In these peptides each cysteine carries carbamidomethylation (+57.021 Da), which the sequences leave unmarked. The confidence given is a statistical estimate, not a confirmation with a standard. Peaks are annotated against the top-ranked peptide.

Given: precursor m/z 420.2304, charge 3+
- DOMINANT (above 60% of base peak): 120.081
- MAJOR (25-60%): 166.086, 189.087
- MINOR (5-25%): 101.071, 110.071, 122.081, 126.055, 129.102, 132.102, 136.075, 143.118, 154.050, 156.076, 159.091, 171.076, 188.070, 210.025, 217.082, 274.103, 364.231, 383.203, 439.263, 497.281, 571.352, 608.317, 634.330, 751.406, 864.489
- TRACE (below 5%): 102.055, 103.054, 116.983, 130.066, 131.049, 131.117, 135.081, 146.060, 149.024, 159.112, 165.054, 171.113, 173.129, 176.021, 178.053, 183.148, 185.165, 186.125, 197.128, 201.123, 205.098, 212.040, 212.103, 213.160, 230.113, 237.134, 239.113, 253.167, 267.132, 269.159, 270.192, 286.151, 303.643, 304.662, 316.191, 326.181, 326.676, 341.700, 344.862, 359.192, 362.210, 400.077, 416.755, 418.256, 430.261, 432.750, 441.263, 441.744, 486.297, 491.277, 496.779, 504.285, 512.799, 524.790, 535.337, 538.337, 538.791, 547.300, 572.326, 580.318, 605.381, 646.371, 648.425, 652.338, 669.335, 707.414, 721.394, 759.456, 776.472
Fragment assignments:
- y1, 166.086
- y2, 267.132
- b2, 217.082
- b3, 274.103
- b6, 652.338
- b6^2, 326.676
- b7, 751.406
- b8, 864.489
- b8^2, 432.750
- b9^2, 496.779
- b10^2, 547.300
- y9-H2O^2, 512.799
- b6-H2O, 634.330
- b10-NH3^2, 538.791
- a2, 189.087
- internal GI-CO, 143.118
- internal GI, 171.113
- internal VL-CO, 185.165
- internal QT-H2O, 212.103
- internal VL, 213.160
- internal QT, 230.113
- internal HV, 237.134
- Imm-Q, 101.071
- Imm-E, 102.055
- Imm-H, 110.071
- Imm-F, 120.081
Putative IDs: {"SEGIKHVLQTF": "99%"}
Precursor mass error: -1.9 ppm
Matched intensity: 51%
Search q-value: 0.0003
Precursor neutral mass: 1257.669 Da

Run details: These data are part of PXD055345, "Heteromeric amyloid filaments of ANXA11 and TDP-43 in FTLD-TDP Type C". The sample material stems from Homo sapiens. Experimental condition: material: prefrontal cortex, sarkosyl-insoluble filament extract; clinical group: FTLD-TDP type C; extract: sarkosyl-insoluble, chymotrypsin digest; fraction: 4. Proteolysis: chymotrypsin. Which instrument and fragmentation? Q Exactive Plus and HCD.